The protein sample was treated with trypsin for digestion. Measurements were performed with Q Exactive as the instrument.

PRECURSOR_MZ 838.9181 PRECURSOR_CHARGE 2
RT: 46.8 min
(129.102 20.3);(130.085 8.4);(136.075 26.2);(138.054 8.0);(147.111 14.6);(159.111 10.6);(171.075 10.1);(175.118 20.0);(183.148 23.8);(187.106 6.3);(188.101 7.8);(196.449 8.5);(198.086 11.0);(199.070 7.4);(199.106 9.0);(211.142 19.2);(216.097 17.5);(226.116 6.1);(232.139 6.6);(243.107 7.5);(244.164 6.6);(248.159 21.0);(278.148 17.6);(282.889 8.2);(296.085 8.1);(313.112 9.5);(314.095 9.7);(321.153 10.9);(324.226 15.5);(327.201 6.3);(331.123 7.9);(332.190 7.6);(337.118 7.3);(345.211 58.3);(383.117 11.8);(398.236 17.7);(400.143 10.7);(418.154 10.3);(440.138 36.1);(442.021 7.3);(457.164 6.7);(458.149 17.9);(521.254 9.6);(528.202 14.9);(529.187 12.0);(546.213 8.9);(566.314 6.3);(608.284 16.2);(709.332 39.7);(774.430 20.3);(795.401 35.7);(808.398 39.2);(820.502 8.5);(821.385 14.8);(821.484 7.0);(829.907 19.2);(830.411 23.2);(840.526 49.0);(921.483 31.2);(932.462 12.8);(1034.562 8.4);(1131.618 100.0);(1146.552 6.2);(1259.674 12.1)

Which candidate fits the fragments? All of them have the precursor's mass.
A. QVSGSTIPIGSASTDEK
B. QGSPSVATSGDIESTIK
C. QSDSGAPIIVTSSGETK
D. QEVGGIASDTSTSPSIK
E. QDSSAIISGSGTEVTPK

C fits best. Ion matches (b and y): 1 for A, 1 for B, 15 for C, 1 for D and 6 for E.

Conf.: near certain
Peak labels:
147.111: y1
248.159: y2
521.254: y5
608.284: y6
709.332: y7
808.398: y8
921.483: y9
1034.562: y10
1131.618: y11
566.314: y11^2
1259.674: y13
216.097: b2
331.123: b3
418.154: b4
546.213: b6
129.102: y1-18
130.085: y1-17
198.086: b2-18
199.070: b2-17
313.112: b3-18
314.095: b3-17
400.143: b4-18
457.164: b5-18
458.149: b5-17
528.202: b6-18
529.187: b6-17
188.101: a2
829.907: parent-18^2
183.148: PI-28 internal
211.142: PI internal
226.116: GAP internal
324.226: PII internal
830.411: parent-18^2+i